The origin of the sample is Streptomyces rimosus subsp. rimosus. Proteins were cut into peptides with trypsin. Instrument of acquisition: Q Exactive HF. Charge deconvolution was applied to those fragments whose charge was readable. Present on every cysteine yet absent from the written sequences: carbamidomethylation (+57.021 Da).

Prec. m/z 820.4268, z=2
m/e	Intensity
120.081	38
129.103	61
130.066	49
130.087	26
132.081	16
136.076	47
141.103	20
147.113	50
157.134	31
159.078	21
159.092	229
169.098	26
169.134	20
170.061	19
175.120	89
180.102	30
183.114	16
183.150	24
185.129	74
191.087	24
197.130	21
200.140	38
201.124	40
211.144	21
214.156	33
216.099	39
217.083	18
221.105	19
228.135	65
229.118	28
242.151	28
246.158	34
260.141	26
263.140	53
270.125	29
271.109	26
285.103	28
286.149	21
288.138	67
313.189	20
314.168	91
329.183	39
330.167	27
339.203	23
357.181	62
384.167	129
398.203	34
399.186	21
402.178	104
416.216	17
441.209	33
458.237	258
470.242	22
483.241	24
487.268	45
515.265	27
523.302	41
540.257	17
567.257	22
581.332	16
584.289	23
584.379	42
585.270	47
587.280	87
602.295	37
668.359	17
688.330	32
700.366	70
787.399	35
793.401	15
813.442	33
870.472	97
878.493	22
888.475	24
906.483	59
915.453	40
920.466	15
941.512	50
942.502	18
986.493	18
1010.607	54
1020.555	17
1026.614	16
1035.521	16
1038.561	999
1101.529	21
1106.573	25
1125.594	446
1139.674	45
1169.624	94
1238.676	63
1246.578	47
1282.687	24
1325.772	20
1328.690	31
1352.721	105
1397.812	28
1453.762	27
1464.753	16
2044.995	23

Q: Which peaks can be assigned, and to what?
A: 175.120 y1, 458.237 y4, 587.280 y5, 700.366 y6, 813.442 y7, 870.472 y8, 941.512 y9, 1038.561 y10, 1125.594 y11, 1238.676 y12, 1352.721 y13, 1453.762 y14, 288.138 b2, 402.178 b3, 515.265 b4, 602.295 b5, 286.149 y2-18, 441.209 y4-17, 1020.555 y10-18, 270.125 b2-18, 384.167 b3-18, 584.289 b5-18, 585.270 b5-17, 260.141 a2, 487.268 a4, 141.103 int(PA-28), 169.098 int(PA), 183.114 int(LS-18), 200.140 int(NL-28), 201.124 int(LS), 216.099 int(TN), 228.135 int(NL), 242.151 int(AGL), 329.183 int(TNL), 339.203 int(PAGL), 416.216 int(TNLS), 581.332 int(PAGLIE), 159.092 imm. W

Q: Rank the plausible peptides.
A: WTNLSPAGLIEPGER
Conf.: near certain, 99%